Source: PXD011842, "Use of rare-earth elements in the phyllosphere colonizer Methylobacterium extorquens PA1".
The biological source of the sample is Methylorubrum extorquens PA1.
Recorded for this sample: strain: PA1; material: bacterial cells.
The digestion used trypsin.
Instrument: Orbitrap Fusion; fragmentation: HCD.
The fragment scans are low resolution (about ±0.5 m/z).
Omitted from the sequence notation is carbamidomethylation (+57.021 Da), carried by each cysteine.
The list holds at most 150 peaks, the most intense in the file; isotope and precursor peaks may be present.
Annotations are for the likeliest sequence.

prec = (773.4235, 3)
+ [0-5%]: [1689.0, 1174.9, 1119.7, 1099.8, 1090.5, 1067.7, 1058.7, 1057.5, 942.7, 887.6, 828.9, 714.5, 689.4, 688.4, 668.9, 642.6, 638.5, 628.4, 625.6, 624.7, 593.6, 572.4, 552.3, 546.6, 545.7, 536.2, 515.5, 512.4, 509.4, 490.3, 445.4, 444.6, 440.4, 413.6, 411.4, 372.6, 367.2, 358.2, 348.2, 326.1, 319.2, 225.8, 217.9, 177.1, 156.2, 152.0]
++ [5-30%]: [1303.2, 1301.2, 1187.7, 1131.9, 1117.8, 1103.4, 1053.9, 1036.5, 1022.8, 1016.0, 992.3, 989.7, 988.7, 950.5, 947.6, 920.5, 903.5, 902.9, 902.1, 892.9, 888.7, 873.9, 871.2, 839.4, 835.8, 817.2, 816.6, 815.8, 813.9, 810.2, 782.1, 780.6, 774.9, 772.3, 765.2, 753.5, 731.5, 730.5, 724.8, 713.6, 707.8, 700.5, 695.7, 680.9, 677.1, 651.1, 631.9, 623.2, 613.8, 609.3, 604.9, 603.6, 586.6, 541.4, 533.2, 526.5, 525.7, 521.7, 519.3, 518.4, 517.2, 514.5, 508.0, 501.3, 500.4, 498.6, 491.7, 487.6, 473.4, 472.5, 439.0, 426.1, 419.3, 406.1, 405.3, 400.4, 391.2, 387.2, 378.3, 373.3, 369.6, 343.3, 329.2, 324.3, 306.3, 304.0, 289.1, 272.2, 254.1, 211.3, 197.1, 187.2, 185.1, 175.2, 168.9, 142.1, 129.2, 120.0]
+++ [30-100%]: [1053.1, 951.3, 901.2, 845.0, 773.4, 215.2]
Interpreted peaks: 120.0 is Imm-F | 175.2 is y_1 | 187.2 is a_2 | 197.1 is b_2-H2O | 215.2 is b_2 | 272.2 is b_3 | 419.3 is b_4 | 500.4 is b_5-H2O | 518.4 is b_5 | 651.1 is y_11²⁺ | 688.4 is b_7 | 765.2 is b_15-H2O²⁺ or y_13²⁺ | 901.2 is y_16²⁺ | 903.5 is b_9 | 950.5 is y_17²⁺ | 988.7 is y_8 | 1103.4 is y_20²⁺ | 1187.7 is y_10
Shortlist: {"LTGFVLGTNDLAKDTWAQLVR": "99%"}
Error: +2.4 ppm; Share of listed intensity explained: 22%; Bond coverage: 11 of 20; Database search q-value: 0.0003; Source protein: CoA ester lyase (BK022_19255, A0A1S1P2F1); Position in protein: 149-169; Organism: Methylorubrum extorquens; Observed mass: 2317.249 Da; Stretches of unproven order: L6-G7, T8-N9, A12-K13, D14-V20